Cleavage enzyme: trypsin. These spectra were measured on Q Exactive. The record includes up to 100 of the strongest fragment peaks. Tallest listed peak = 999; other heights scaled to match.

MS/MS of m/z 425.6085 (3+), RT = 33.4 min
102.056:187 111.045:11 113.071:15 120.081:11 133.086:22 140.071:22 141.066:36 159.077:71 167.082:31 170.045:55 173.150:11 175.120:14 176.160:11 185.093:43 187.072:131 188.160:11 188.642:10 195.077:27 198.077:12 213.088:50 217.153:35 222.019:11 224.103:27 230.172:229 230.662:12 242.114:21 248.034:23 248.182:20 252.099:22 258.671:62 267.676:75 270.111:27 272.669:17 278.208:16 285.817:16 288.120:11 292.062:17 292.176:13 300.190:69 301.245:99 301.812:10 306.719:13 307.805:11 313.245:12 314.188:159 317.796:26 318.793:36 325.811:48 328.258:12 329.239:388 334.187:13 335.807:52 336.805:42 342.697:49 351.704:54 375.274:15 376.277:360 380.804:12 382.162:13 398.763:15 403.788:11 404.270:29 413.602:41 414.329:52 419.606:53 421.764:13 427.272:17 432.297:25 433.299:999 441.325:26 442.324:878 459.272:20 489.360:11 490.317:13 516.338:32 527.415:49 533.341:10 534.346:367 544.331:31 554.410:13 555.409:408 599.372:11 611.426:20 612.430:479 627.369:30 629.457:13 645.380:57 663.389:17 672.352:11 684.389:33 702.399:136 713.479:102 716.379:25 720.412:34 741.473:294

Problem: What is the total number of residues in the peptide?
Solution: Number of residues: 8.

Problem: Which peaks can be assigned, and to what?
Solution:
376.277  y1 +K[TMT6plex]
188.642  y1^2+
433.299  y2 +G
217.153  y2^2+
534.346  y3 +T
267.676  y3^2+
663.389  y4 +E
720.412  y5 +G
329.239  b1 +[TMT6plex]-V
442.324  b2 +L
555.409  b3 +L
612.430  b4 +G
741.473  b5 +E
516.338  y3-18
258.671  y3-18^2+
645.380  y4-18
702.399  y5-18
351.704  y5-18^2+
301.245  a1
414.329  a2
527.415  a3
713.479  a5
419.606  precursor-18^3+
141.066  int(TG-18)
159.077  int(TG)
187.072  int(GE)
270.111  int(GET-18)
288.120  int(GET)
102.056  immonium E
230.172  tag ion

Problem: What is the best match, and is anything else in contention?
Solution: {"[TMT6plex]-VLLGETGK[TMT6plex]": "confident"}

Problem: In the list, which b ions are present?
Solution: b1, b2, b3, b4 and b5.

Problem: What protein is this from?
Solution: Small ribosomal subunit protein uS17 (Rps11, P62281), residues 23 to 30.